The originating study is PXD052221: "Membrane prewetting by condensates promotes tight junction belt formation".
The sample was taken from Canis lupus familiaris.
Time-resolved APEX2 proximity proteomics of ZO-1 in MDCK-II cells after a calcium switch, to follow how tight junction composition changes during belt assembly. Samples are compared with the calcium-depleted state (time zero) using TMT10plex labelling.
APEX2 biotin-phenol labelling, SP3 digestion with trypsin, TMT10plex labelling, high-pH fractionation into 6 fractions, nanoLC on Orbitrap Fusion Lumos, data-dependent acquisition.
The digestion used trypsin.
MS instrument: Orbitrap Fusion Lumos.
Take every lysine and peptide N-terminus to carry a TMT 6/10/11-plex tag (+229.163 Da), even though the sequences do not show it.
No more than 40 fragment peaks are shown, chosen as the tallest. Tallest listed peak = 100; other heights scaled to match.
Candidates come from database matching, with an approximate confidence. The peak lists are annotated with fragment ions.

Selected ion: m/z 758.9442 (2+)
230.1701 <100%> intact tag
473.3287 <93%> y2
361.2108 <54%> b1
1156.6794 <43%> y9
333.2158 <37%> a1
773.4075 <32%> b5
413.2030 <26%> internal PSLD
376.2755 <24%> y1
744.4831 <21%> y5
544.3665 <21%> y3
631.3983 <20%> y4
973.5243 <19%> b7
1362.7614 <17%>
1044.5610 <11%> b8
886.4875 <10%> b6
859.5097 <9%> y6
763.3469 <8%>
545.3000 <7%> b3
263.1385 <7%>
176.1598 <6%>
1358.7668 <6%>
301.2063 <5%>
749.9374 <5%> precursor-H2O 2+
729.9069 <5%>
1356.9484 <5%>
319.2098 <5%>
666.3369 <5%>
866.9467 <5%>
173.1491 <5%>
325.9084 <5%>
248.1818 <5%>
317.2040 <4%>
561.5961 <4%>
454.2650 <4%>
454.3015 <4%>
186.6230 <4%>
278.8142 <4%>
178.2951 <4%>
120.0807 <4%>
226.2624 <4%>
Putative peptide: MPSLDISAPK
Estimated probability: 99%
PTMs: only the fixed ones | Elemental formula: C62[13C]8H119N13[15N]2O19S | Calculated monoisotopic mass: 1515.8736 Da | Mass error: +0.1 ppm | Intensity explained: 81% | Backbone bonds with an ion: 8 of 9 | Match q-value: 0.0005 | Neutral mass: 1515.874 Da | Stretches of unproven order: P2-S3